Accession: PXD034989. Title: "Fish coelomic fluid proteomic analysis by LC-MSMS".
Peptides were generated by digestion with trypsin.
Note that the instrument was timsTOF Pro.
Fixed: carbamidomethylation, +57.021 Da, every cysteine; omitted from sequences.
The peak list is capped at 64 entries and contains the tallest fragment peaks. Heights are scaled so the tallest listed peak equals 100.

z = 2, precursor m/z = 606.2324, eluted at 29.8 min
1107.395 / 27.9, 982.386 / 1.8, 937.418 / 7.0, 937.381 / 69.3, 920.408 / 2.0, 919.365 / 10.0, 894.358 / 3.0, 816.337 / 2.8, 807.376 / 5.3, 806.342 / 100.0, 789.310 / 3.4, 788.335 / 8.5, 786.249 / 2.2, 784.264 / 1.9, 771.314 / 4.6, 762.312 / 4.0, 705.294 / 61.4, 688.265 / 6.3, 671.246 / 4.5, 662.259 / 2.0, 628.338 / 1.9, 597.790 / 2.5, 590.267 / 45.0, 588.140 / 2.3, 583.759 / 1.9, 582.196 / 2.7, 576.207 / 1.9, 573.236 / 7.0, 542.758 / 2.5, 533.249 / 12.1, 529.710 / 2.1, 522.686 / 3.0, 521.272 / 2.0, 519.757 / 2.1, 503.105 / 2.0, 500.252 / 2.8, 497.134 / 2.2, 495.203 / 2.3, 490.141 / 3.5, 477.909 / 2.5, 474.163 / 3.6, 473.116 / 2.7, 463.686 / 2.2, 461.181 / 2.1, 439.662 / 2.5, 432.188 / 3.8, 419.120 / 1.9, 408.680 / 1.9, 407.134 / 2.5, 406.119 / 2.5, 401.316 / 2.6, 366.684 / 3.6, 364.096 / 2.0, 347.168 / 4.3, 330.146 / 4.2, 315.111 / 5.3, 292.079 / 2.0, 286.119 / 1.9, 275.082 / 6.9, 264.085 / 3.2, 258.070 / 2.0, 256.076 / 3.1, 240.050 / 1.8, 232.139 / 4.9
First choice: NCMTDGWDGR
Match confidence: confident
Modified residues: only the fixed ones
Theoretical neutral mass: 1210.4495 Da
Explained intensity: 71%
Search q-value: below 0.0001
Order not fixed by the main ion series: N1-C2, G9-R10
Fragment ions: y2 at 232.139; int(CM-CO) at 264.085; b2 at 275.082; int(CM) at 292.079; y3-NH3 at 330.146; y3 at 347.168; b3 at 406.119; int(DGWD) at 474.163; b4-NH3 at 490.141; y4 at 533.249; y5-NH3 at 573.236; y5 at 590.267; y6-NH3 at 688.265; y6 at 705.294; y7-H2O at 788.335; y7-NH3 at 789.310; y7 at 806.342; y8-H2O at 919.365; y8 at 937.381